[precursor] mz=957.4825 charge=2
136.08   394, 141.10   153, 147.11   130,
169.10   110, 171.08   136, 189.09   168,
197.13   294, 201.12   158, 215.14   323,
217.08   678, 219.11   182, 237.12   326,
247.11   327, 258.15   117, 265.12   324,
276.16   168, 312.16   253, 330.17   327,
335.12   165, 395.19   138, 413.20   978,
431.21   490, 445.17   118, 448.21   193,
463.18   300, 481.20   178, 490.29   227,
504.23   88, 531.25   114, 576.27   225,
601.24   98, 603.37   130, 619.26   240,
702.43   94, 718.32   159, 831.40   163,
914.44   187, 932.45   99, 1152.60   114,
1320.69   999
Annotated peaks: 147.11 [y1 +K]; 276.16 [y2 +E]; 490.29 [y4 +TI]; 603.37 [y5 +I]; 1152.60 [y10]; 1320.69 [y12 +PA]; 217.08 [b2 +TD]; 330.17 [b3 +I]; 431.21 [b4 +T]; 258.15 [y2-H2O]; 312.16 [b3-H2O]; 413.20 [b4-H2O]; 576.27 [b5-H2O]; 189.09 [a2]; 141.10 [int. PA-CO]; 169.10 [int. PA]; 197.13 [int. IT-H2O]; 215.14 [int. IT]; 237.12 [int. TY-CO]; 247.11 [int. TY-H2O]; 265.12 [int. TY]; 504.23 [int. PAGFM]; 619.26 [int. PAGFMD]; 136.08 [imm Y]
Best match: TDITYPAGFMDVITIEK [confident]
PTMs: none
Formula: C87H136N18O28S
Theoretical neutral mass: 1912.9492 Da
Precursor error: +0.6 ppm
Intensity explained: 75%
Bond coverage: 9 of 16
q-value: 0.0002
Protein: 40S ribosomal protein S4 (SMACR_05267, A0A8S9A292)
Organism: Sordaria macrospora
Observed mass: 1912.950 Da
Order not shown by the fragments: T1-D2, P6-A7, G8-V12, T14-I15

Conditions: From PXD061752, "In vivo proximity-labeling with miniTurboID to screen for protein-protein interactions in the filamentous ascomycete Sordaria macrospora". The sample was sourced from Sordaria macrospora. The digestion used trypsin. Run on Q Exactive HF. Fragments with a clear isotope pattern were recalculated as singly charged ions.